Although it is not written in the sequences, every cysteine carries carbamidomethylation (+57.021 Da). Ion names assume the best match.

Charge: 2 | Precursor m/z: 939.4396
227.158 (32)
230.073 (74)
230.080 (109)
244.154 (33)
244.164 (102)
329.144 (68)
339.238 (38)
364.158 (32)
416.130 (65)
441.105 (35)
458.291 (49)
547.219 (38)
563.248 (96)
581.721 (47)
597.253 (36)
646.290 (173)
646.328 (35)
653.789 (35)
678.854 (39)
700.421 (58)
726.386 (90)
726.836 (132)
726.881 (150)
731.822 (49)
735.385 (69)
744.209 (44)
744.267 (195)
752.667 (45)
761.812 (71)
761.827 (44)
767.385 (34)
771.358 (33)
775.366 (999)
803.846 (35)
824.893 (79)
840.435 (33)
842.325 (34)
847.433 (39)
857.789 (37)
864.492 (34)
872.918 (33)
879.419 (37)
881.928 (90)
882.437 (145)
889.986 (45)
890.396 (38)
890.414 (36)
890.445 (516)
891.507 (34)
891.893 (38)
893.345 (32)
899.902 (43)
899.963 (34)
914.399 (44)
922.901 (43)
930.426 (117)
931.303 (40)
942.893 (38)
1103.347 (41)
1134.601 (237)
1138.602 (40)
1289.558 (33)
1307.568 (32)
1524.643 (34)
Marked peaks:
230.080: b2+
244.164: y2+
329.144: b3+
339.238: y3-H2O+
416.130: internal PHT[+79.9663]
458.291: y4+
563.248: b5+
646.290: b6-H3PO4+
700.421: y6+
726.386: y13-H3PO4++
726.836: y12++
726.881: y13-H3PO4++ isotope
744.267: b6+
775.366: y13++
824.893: y14++
872.918: y15-H2O++
881.928: y15++
882.437: y15++ isotope
890.445: p-H3PO4++
930.426: p-H2O++
1134.601: y10+
Potential peptides:
- DNVPHT[+79.9663]PSSYIETLPK | near certain
Formula: C80H125N20O30P | Theoretical neutral mass: 1876.8608 Da | Bond coverage: 9 of 15 | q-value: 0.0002 | Taxon: Homo sapiens | Measured neutral mass: 1876.865 Da | Termini: one end was not made by the enzyme | Order not fixed by the main ion series: P7-Y10, I11-E12, T13-L14, P15-K16

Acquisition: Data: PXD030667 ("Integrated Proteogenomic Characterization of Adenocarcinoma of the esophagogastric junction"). Organism of origin: Homo sapiens. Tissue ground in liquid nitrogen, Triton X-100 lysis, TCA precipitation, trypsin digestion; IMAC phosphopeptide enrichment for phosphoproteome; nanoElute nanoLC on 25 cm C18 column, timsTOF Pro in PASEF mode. Protease: trypsin.